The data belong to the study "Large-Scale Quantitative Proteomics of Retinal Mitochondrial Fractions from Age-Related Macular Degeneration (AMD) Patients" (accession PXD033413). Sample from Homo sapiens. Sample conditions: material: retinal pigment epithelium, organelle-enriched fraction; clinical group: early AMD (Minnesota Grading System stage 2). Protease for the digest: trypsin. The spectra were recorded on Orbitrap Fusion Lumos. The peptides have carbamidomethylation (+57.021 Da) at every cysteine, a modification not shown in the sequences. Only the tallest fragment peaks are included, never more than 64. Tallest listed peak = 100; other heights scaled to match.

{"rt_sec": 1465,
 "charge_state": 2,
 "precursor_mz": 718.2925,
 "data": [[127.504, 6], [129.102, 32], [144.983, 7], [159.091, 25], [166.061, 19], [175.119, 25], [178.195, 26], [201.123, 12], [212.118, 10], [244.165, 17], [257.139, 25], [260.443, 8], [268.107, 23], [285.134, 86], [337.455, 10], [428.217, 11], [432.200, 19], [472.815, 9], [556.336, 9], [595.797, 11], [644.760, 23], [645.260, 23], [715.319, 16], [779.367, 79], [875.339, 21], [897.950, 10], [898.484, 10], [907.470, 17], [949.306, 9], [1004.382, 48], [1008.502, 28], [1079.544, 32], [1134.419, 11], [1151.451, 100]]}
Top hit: FHFECHNSSDR
Confidence: 99%
Mods: only the fixed ones
Calculated monoisotopic mass: 1434.5735 Da
Share of listed intensity explained: 47%
Cleavages seen: 5 of 10
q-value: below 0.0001
Stretches of unproven order: C5-D10
Matched peaks: {"175.119": "y1", "875.339": "y7", "1004.382": "y8", "1151.451": "y9", "644.760": "y10++", "285.134": "b2", "432.200": "b3", "1134.419": "y9-NH3", "257.139": "a2", "645.260": "y10++ 13C"}